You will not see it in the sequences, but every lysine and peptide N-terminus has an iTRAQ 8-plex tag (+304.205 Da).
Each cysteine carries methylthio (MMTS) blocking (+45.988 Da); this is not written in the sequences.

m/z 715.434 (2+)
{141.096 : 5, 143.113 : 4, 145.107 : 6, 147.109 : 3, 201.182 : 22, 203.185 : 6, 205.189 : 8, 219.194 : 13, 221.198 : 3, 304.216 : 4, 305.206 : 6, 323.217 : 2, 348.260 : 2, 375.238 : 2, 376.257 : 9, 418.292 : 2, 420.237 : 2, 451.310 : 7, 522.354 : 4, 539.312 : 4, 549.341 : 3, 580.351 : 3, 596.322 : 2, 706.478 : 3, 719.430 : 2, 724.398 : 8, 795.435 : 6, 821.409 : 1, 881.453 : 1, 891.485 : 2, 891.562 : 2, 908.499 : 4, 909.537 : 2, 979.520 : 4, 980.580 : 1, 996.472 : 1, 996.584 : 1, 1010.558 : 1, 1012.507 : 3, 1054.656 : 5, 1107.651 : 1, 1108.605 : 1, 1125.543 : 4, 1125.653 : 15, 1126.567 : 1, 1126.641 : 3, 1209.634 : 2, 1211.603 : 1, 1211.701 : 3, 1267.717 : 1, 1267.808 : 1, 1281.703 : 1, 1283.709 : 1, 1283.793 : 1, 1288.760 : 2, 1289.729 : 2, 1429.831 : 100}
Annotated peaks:
m/z 376.26: b1
m/z 724.40: b4
m/z 451.31: y1
m/z 795.44: b5
m/z 522.35: y2
m/z 539.31: b2
m/z 908.50: b6
m/z 706.48: y4
m/z 348.26: a1
m/z 891.49: b6-NH3
m/z 891.56: y6
Suggested sequence: AYGQALAK [0.98]
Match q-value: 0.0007
From protein: Transketolase (TKT, P29401)
Taxon: Homo sapiens
Neutral mass: 1428.853 Da
Stretches of unproven order: G3-Q4

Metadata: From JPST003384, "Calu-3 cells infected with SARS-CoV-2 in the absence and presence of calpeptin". Sample origin: Homo sapiens. Conditions of this sample: strain: Calu-3; material: cells. Peptides were produced with trypsin as the protease. The mass spectrometer was TripleTOF 5600.